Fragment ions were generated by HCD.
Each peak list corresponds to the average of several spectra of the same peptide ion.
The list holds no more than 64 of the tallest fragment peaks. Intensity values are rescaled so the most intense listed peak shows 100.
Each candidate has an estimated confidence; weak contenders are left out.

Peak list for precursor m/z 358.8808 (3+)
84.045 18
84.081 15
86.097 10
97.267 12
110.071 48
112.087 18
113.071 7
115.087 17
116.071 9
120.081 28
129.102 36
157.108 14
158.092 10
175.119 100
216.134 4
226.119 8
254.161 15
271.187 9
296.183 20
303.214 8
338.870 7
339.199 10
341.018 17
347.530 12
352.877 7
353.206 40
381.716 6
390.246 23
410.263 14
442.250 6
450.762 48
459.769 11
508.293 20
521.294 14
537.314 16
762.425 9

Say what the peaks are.
m/z 175.119: y1
m/z 303.214: y2
m/z 390.246: y3
m/z 537.314: y4
m/z 762.425: y6
m/z 381.716: y6^2
m/z 459.769: y7^2
m/z 157.108: b2^2
m/z 410.263: b3
m/z 450.762: b7^2
m/z 158.092: y1-NH3
m/z 296.183: b2-NH3
m/z 521.294: b4-NH3
m/z 442.250: b7-NH3^2
m/z 352.877: p-H2O^3
m/z 353.206: p-NH3^3
m/z 216.134: int(SK)
m/z 226.119: int(PQ)
m/z 254.161: int(RP)
m/z 84.045: Imm-Q-NH3
m/z 84.081: Imm-K-NH3
m/z 112.087: Imm-R-NH3
m/z 120.081: Imm-F

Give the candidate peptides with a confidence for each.
RRPQFSKR (secure, 99%)

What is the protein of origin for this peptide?
Small ribosomal subunit protein uS9 (rpsI, P0A7X3), residues 123 to 130.